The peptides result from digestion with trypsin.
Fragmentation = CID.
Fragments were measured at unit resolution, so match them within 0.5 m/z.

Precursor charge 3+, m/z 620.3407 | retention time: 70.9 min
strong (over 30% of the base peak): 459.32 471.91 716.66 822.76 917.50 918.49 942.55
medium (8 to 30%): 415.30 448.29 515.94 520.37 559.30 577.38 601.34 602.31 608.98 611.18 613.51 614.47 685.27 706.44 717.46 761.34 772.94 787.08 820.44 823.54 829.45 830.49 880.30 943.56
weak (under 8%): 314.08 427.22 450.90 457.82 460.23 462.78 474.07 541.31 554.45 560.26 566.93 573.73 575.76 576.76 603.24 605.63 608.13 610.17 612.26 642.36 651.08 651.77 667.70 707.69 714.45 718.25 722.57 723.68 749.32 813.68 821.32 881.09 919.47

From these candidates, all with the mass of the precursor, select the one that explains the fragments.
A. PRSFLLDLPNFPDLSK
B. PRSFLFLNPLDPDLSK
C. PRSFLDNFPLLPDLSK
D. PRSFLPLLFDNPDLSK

Choice A (PRSFLLDLPNFPDLSK). Count the b and y ions that match: 18 for A, 6 for B, 8 for C and 6 for D.

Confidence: high, 99%
Peak annotations: y(5)+ at 559.30; y(6)+ at 706.44; y(7)+ at 820.44; y(8)+ at 917.50; y(8)++ at 459.32; y(9)++ at 515.94; b(5)+ at 601.34; b(6)+ at 714.45; b(7)+ at 829.45; b(7)++ at 415.30; b(8)+ at 942.55; b(8)++ at 471.91; b(9)++ at 520.37; b(10)++ at 577.38; y(5)-H2O+ at 541.31; parent-H2O+++ at 614.47; y(5)+ iso1 at 560.26; y(7)+ iso1 at 821.32; b(7)+ iso1 at 830.49; y(8)+ iso1 at 918.49; b(8)+ iso1 at 943.56